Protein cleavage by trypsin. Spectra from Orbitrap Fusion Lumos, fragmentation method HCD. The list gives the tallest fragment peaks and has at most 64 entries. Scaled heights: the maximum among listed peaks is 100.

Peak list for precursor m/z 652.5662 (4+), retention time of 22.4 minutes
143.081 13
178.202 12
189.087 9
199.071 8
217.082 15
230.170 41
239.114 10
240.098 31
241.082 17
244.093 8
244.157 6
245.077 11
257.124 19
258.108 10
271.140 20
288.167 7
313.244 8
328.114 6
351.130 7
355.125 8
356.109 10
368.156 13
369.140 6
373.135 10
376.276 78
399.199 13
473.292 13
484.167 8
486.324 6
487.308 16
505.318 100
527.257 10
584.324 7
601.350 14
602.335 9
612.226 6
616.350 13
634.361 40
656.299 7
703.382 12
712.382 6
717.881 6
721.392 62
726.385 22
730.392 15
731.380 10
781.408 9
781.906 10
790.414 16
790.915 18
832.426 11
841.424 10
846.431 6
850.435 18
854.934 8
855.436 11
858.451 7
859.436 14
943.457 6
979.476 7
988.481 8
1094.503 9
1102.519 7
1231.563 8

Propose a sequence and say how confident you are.
AAQQQEDQEQK(+229.16)DEESEEK(+229.16)
Confidence: 99%

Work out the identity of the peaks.
143.081 (b2), 189.087 (internal-ES-CO), 199.071 (internal-ES-H2O), 217.082 (internal-ES), 230.170 (cleaved tag), 240.098 (internal-QE-H2O), 244.093 (internal-DQ), 244.157 (y2-H2O++), 245.077 (internal-ED), 257.124 (internal-QQ), 258.108 (internal-QE), 271.140 (b3), 355.125 (internal-QED-H2O), 373.135 (internal-QED), 376.276 (y1), 399.199 (b4), 473.292 (internal-K(+229.16)D), 486.324 (internal-QK(+229.16)), 487.308 (y2-H2O), 505.318 (y2), 527.257 (b5), 584.324 (internal-K(+229.16)DE-H2O), 601.350 (internal-QK(+229.16)D), 602.335 (internal-K(+229.16)DE), 616.350 (y3-H2O), 634.361 (y3), 656.299 (b6), 703.382 (y4-H2O), 721.392 (y4), 726.385 (y8++), 730.392 (internal-EQK(+229.16)D), 731.380 (internal-K(+229.16)DEE), 781.408 (y9-H2O++), 781.906 (y9-NH3++), 790.414 (y9++), 790.915 (y9++ 13C), 832.426 (y5-H2O), 850.435 (y5), 854.934 (y10++), 855.436 (y10++ 13C), 979.476 (y6), 1094.503 (y7)

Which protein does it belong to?
Immunoglobulin-binding protein 1 (Igbp1, Q61249), residues 297 to 314.

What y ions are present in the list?
y1, y2, y3, y4, y5, y6, y7, y8, y9 and y10.